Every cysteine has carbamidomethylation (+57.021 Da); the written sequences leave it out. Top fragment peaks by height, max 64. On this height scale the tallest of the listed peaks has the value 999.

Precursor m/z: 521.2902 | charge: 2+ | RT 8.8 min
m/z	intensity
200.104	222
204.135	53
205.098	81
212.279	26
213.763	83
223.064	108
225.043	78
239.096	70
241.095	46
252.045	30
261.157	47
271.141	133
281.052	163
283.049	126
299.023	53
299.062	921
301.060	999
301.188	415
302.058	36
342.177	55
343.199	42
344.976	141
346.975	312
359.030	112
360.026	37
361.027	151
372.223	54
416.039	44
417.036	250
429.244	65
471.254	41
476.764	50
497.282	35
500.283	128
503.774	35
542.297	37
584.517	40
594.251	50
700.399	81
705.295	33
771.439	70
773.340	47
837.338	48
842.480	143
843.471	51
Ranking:
1. AQAAK[Lactyl]AGAPGK (probable, 90%)
Mods: lactylation on K5
Elemental formula: C44H76N14O15
Intensity explained: 26%
Backbone bonds with an ion: 8 of 10
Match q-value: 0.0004
From protein: Prefoldin subunit 6 (PFDN6, O15212)
Observed mass: 1040.566 Da
Residues whose order the peaks leave open: A1-Q2, G10-K11
Fragment matches:
  204.135 y2 +GK
  301.188 y3 +P
  372.223 y4 +A
  429.244 y5 +G
  500.283 y6 +A
  700.399 y7 +K[Lactyl]
  771.439 y8 +A
  842.480 y9 +A
  200.104 b2 +AQ
  271.141 b3 +A
  342.177 b4 +A
  542.297 b5 +K[Lactyl]
  343.199 internal AAK[Lactyl]
  471.254 internal QAAK[Lactyl]

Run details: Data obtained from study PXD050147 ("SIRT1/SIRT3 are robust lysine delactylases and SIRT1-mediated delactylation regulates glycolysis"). The sample was sourced from Homo sapiens. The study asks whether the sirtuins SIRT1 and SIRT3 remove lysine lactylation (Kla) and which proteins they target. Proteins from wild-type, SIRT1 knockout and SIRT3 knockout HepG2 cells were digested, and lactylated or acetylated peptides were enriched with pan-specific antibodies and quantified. Sample conditions: strain: HepG2; material: cells; health: hepatoblastoma; genotype: SIRT1 knockout; extract: lysine lactylation peptide enrichment (pan anti-Kla). The proteins underwent trypsin digestion. Spectra were recorded on Q Exactive HF using HCD fragmentation.